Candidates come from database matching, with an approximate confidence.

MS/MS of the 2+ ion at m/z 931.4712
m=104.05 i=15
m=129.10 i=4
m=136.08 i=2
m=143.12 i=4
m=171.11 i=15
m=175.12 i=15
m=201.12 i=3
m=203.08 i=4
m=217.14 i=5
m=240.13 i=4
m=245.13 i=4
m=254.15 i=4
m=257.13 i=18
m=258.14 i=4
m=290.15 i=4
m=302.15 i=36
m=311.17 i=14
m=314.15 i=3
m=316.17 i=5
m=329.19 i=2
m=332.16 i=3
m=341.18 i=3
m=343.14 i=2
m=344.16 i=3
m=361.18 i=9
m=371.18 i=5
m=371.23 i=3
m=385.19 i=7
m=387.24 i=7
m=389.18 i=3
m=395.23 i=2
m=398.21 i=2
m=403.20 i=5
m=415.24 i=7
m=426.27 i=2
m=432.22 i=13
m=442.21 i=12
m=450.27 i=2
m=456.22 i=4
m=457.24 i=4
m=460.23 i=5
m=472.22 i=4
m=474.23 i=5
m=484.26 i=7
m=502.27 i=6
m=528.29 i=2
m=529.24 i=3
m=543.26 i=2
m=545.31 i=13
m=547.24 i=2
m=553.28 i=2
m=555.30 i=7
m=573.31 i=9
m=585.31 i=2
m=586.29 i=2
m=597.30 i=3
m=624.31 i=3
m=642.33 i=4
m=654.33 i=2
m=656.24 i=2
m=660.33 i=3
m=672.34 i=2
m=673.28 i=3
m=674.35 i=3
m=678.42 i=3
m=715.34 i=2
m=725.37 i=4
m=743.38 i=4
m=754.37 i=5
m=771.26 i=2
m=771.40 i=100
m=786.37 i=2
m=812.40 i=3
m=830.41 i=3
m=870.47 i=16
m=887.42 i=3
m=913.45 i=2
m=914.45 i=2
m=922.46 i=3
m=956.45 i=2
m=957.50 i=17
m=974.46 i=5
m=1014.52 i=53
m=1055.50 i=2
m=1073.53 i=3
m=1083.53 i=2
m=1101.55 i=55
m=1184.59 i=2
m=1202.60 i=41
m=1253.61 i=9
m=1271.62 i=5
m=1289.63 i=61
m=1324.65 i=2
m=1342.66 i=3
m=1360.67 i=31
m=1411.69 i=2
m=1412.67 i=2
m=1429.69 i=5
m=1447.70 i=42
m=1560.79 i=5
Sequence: VAMLSASTSGSVPELAADR 99%
Modified residues: none
Precursor mass error: +1.5 ppm
Share of listed intensity explained: 78%
Protein match: Phosphate acetyltransferase (Amuc_1428, B2UKX7)
Location: 218-236
Neutral mass: 1860.928 Da
Assignments:
y_1: 175.12
y_2: 290.15
y_3: 361.18
y_4: 432.22
y_5: 545.31
y_6: 674.35
y_7: 771.40
y_8: 870.47
y_9: 957.50
y_10: 1014.52
y_11: 1101.55
y_12: 1202.60
y_13: 1289.63
y_14: 1360.67
y_15: 1447.70
y_16: 1560.79
b_2: 171.11
b_3: 302.15
b_4: 415.24
b_5: 502.27
b_6: 573.31
y_3-NH3: 344.16
y_7-NH3: 754.37
y_12-H2O: 1184.59
y_13-H2O: 1271.62
y_14-H2O: 1342.66
y_15-H2O: 1429.69
y_15-H2O++: 715.34
b_5-H2O: 484.26
b_6-H2O: 555.30
b_7-H2O: 642.33
b_8-H2O: 743.38
b_9-H2O: 830.41
b_10-H2O: 887.42
b_11-H2O: 974.46
b_12-H2O: 1073.53
a_2: 143.12
a_4: 387.24
parent-H2O++: 922.46
internal-LS: 201.12
internal-AM: 203.08
internal-ML-CO: 217.14
internal-ML: 245.13
internal-MLS-H2O: 314.15
internal-AML: 316.17
internal-MLS: 332.16
internal-GSVP: 341.18
internal-AMLS: 403.20
imm M: 104.05

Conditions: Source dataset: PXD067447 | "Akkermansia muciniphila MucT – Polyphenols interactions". Sampled organism(s): Akkermansia muciniphila ATCC BAA-835. Conditions of this sample: strain: MucT (ATCC BAA-835); material: cells; medium: basal medium; treatment: vehicle control; time: 21 h. Digestion of the proteins employed trypsin. Run on Orbitrap Exploris 480, fragmented with HCD.